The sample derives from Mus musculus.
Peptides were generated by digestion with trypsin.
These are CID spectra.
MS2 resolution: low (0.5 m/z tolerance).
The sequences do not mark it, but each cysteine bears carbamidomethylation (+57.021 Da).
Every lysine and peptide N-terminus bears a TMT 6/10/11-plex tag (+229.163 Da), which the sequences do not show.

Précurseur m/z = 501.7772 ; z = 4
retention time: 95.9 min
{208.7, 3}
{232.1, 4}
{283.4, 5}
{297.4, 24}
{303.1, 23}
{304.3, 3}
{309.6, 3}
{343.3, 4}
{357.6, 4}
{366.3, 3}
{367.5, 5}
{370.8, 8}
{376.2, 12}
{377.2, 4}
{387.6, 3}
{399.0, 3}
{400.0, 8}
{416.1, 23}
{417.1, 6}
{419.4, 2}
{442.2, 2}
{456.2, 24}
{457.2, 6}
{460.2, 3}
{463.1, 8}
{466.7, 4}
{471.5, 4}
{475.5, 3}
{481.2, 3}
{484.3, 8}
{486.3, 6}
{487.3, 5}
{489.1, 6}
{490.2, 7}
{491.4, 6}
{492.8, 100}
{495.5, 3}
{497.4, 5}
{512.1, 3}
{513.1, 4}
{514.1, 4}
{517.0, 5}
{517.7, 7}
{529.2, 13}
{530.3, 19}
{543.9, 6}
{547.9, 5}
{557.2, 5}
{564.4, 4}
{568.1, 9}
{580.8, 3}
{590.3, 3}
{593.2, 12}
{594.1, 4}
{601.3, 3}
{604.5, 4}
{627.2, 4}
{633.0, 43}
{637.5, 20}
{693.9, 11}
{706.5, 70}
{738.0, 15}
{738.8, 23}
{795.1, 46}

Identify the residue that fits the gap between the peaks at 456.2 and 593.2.
With a residue mass of 137.1, histidine (H) matches the gap of 137.0.

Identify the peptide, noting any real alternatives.
LIHFGERDYDILAGR
Posterior probability: 99%

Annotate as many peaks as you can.
232.1,y2
297.4,b3^2+
303.1,y3
400.0,b8^3+
416.1,y4
417.1,y4 isotope
456.2,b2
457.2,b2 isotope
492.8,b10^3+
529.2,y5
530.3,b11^3+
568.1,b12^3+
593.2,b3
594.1,b3 isotope
633.0,y11^2+
706.5,y12^2+
738.8,b10^2+
795.1,b11^2+

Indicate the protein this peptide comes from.
Teneurin-3 (Tenm3, Q9WTS6), residues 2365 to 2379.

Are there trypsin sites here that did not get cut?
The count is 1, after R7.